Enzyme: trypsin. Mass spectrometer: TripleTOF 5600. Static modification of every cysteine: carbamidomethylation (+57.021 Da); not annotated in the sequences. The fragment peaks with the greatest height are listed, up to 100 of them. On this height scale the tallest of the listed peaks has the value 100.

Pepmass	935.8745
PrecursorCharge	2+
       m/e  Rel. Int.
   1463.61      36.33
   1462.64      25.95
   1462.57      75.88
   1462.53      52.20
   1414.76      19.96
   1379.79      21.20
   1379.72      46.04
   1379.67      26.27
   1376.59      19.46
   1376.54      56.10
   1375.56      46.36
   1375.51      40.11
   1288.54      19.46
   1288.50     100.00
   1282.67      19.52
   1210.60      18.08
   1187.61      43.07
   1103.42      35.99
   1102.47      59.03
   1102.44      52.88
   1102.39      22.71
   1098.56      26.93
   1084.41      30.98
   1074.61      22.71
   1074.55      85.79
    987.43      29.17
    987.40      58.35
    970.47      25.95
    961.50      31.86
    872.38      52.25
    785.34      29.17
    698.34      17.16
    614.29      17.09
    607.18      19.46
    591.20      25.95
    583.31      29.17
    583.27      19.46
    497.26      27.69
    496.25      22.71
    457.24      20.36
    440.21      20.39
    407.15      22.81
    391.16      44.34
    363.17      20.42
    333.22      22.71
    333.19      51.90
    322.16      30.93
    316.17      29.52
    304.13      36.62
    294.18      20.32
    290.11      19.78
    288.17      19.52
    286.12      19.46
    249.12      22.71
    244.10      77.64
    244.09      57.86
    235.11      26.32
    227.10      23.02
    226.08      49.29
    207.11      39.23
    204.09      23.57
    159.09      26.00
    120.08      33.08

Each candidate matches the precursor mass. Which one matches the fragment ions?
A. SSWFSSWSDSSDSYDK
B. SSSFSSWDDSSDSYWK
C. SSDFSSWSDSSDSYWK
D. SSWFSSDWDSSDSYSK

Choose B, SSSFSSWDDSSDSYWK. Per candidate, the matched b and y ions number 0 for A, 10 for B, 6 for C and 0 for D.

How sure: firm, 99%
What each peak is: 333.19 y2; 496.25 y3; 785.34 y6; 872.38 y7; 987.40 y8; 1102.44 y9; 1288.50 y10; 1375.56 y11; 1462.57 y12; 1375.51 b13; 316.17 y2-NH3; 1084.41 y9-H2O; 391.16 b4-H2O; 120.08 imm. F; 159.09 imm. W